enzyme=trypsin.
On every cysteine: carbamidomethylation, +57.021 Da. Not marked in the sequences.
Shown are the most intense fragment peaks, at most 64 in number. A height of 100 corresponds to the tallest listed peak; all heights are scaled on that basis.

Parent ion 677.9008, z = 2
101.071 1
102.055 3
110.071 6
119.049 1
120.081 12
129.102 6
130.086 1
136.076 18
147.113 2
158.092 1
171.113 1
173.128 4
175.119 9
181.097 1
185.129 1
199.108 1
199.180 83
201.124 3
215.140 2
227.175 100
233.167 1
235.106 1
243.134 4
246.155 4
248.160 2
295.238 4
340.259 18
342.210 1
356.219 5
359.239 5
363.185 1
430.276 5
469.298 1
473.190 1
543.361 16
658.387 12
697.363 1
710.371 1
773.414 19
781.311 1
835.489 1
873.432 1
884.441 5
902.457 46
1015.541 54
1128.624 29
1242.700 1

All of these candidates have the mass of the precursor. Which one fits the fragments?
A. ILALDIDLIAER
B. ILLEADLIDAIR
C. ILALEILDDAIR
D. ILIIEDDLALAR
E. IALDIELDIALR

Choice D, ILIIEDDLALAR. Matched fragment ions of the b and y series: 3 for A, 7 for B, 4 for C, 12 for D and 3 for E.

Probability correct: 0.99
Fragment annotation: b2 = 227.175; a2 = 199.180; y9 = 1015.541; y8 = 902.457; y10 = 1128.624; y7 = 773.414; b3 = 340.259; y5 = 543.361; y6 = 658.387; y1 = 175.119; y4 = 430.276; y8-H2O = 884.441; int IIE = 356.219; y3 = 359.239; y2 = 246.155; int IE = 243.134; immonium E = 102.055; int IE-CO = 215.140; y1-NH3 = 158.092; int IEDD = 473.190; int LIIE = 469.298; int LA = 185.129; y3-NH3 = 342.210